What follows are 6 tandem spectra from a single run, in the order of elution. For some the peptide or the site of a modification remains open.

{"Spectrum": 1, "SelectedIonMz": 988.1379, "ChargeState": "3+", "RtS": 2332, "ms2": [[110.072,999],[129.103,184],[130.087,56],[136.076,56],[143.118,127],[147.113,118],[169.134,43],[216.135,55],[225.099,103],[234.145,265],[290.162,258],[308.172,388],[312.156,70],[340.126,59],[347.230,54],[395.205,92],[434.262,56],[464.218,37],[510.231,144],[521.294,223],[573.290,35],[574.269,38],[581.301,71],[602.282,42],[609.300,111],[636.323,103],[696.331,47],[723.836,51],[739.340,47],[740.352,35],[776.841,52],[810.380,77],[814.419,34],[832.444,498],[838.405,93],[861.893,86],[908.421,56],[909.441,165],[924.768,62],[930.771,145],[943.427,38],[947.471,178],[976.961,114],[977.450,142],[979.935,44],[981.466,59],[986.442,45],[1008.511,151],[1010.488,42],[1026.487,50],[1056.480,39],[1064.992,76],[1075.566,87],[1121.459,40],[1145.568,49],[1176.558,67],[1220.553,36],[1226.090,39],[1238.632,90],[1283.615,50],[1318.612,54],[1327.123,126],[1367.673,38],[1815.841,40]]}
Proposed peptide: GIHSDVSNVVHGDEFEYKDPVDSSISK selected as M+2
Probability correct: 99%
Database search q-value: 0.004 | Measured neutral mass: 2961.392 Da (M+2 peak)
Peak identities: [(147.113, "y_1"), (234.145, "y_2"), (347.230, "y_3"), (434.262, "y_4"), (521.294, "y_5"), (636.323, "y_6"), (832.444, "y_8"), (947.471, "y_9"), (1075.566, "y_10"), (1238.632, "y_11"), (1367.673, "y_12"), (1815.841, "y_16"), (908.421, "y_16++"), (1026.487, "y_18++"), (1176.558, "y_21++"), (1226.090, "y_22++"), (1283.615, "y_23++"), (1327.123, "y_24++"), (930.771, "y_25+++"), (308.172, "b_3"), (395.205, "b_4"), (510.231, "b_5"), (609.300, "b_6"), (696.331, "b_7"), (810.380, "b_8"), (909.441, "b_9"), (1008.511, "b_10"), (1145.568, "b_11"), (573.290, "b_11++"), (723.836, "b_14++"), (861.893, "b_16++"), (943.427, "b_17++"), (1064.992, "b_19++"), (1220.553, "b_22++"), (129.103, "y_1-H2O"), (130.087, "y_1-NH3"), (216.135, "y_2-H2O"), (1318.612, "y_24-NH3++"), (290.162, "b_3-H2O"), (1056.480, "b_19-NH3++"), (143.118, "a_2"), (981.466, "parent-H2O+++"), (225.099, "internal HS"), (312.156, "internal DPV"), (340.126, "internal HSD"), (110.072, "imm(H)"), (136.076, "imm(Y)")]

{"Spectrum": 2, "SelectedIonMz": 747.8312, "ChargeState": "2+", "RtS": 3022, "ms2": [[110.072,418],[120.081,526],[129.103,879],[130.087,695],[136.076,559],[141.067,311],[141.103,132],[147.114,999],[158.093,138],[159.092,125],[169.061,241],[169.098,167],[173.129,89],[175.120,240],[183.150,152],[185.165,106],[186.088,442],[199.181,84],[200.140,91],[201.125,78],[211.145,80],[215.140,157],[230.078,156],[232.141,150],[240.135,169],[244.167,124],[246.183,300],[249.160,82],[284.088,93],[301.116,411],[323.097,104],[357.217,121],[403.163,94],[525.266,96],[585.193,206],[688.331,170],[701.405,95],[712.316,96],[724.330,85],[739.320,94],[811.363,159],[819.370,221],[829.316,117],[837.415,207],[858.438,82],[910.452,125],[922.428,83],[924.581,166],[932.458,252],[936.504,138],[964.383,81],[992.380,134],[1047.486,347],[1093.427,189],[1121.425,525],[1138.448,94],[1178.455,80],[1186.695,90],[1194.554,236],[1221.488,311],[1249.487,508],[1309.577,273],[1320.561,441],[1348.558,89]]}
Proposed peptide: ANDFDLMYEQVK + a sodium ion in place of a proton (+21.982 Da) (site open)
Probability correct: 90%
Measured neutral mass: 1493.648 Da
Peak identities: [(147.114, "y_1"), (246.183, "y_2"), (1047.486, "y_8"), (1194.554, "y_9"), (1309.577, "y_10"), (712.316, "y_11++"), (186.088, "b_2"), (301.116, "b_3"), (585.193, "b_5"), (829.316, "b_7"), (992.380, "b_8"), (1121.425, "b_9"), (1249.487, "b_10"), (1348.558, "b_11"), (129.103, "y_1-H2O"), (130.087, "y_1-NH3"), (357.217, "y_3-NH3"), (169.061, "b_2-NH3"), (284.088, "b_3-NH3"), (158.093, "a_2"), (964.383, "a_8"), (1093.427, "a_9"), (1221.488, "a_10"), (1320.561, "a_11"), (739.320, "parent-NH3++"), (230.078, "internal ND"), (120.081, "imm(F)"), (136.076, "imm(Y)")]

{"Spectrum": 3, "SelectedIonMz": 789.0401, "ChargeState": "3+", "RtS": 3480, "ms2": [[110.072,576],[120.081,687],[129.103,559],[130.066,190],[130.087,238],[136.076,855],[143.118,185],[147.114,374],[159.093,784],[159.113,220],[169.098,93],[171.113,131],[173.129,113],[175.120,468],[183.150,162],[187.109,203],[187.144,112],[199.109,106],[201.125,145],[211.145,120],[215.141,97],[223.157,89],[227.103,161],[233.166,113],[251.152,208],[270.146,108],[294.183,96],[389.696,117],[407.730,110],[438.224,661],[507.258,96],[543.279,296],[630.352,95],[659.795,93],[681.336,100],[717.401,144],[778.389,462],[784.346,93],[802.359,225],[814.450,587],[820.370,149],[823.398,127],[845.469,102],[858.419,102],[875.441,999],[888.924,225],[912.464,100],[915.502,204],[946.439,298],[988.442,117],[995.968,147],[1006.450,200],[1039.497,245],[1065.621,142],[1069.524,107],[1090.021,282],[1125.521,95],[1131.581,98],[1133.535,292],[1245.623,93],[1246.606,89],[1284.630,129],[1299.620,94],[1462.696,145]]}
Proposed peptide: no confident match
Measured neutral mass: 2364.098 Da

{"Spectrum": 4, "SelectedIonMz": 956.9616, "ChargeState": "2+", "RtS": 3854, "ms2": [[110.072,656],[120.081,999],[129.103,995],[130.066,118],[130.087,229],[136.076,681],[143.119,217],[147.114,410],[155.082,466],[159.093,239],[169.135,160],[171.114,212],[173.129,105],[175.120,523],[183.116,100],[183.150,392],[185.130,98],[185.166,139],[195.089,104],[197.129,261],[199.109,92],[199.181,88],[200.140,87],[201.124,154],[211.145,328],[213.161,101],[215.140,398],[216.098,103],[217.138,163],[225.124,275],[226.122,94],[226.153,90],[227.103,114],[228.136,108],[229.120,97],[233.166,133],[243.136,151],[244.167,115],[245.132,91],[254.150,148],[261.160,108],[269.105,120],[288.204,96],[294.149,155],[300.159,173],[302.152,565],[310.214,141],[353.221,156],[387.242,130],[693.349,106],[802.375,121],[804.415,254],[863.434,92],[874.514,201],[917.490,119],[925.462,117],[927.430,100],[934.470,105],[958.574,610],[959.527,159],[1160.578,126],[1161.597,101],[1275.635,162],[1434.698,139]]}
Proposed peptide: PGFLGGSADLASSNMTLM[Oxidation]K
Probability correct: 65%
Alternatives: PGFLGGSADLASSNM[Oxidation]TLMK (5%)
The doubt is over which residue is modified.
Measured neutral mass: 1911.909 Da
Peak identities (best match): [(147.114, "y_1"), (294.149, "y_2"), (927.430, "y_8"), (155.082, "b_2"), (302.152, "b_3"), (802.375, "b_9"), (1160.578, "b_13"), (129.103, "y_1-H2O"), (130.087, "y_1-NH3"), (863.434, "y_8-CH4SO"), (934.470, "y_9-CH4SO"), (1434.698, "y_15-CH4SO"), (216.098, "internal GSA"), (228.136, "internal LGG"), (300.159, "internal ADL"), (120.081, "imm(F)")]

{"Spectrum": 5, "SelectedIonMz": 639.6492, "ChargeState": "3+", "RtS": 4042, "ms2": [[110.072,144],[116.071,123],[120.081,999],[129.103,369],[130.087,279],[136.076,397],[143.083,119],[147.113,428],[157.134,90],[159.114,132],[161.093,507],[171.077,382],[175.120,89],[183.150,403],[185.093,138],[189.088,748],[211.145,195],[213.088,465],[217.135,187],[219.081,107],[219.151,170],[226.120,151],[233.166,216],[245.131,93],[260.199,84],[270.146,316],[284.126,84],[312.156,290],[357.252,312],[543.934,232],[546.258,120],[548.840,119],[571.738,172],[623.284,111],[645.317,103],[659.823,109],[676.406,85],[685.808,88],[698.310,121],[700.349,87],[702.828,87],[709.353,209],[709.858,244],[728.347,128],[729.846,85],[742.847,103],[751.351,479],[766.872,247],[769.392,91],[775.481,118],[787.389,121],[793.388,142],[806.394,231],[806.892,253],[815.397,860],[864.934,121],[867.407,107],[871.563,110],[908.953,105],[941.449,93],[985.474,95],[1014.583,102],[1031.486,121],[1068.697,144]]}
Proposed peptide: TSVPDVYAVGDVATFPLK, carrying a calcium ion in place of two protons (+37.947 Da) at an undetermined site
Probability correct: 90%
Measured neutral mass: 1915.926 Da
Peak identities: [(147.113, "y_1"), (260.199, "y_2"), (357.252, "y_3"), (676.406, "y_6"), (775.481, "y_7"), (985.474, "y_9"), (659.823, "y_12++"), (709.353, "y_13++"), (766.872, "y_14++"), (815.397, "y_15++"), (543.934, "y_15+++"), (864.934, "y_16++"), (189.088, "b_2"), (129.103, "y_1-H2O"), (130.087, "y_1-NH3"), (700.349, "y_13-H2O++"), (806.394, "y_15-H2O++"), (806.892, "y_15-NH3++"), (171.077, "b_2-H2O"), (270.146, "b_3-H2O"), (161.093, "a_2"), (183.150, "internal PL-CO"), (185.093, "internal PD-CO"), (211.145, "internal PL"), (213.088, "internal PD"), (217.135, "internal FP-CO"), (245.131, "internal FP"), (312.156, "internal VPD"), (546.258, "internal PDVYA"), (120.081, "imm(F)"), (136.076, "imm(Y)"), (709.858, "y_13++ M+1")]

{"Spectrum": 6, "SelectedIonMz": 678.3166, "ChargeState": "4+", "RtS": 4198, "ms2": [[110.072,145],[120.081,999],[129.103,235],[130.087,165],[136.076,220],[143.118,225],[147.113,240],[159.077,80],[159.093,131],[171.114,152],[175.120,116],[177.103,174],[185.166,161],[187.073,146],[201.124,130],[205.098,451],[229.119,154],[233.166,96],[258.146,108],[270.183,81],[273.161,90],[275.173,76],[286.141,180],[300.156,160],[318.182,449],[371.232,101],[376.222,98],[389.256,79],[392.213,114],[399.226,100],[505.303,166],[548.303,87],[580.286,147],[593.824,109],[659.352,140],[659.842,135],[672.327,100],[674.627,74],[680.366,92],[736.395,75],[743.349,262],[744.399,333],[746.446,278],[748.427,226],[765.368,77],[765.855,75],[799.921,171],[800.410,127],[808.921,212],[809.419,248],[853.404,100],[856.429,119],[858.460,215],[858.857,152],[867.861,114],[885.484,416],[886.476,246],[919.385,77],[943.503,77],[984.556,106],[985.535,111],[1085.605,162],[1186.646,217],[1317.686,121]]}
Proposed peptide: unassigned
Measured neutral mass: 2709.237 Da

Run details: Digestion: trypsin. The fragmentation method was HCD.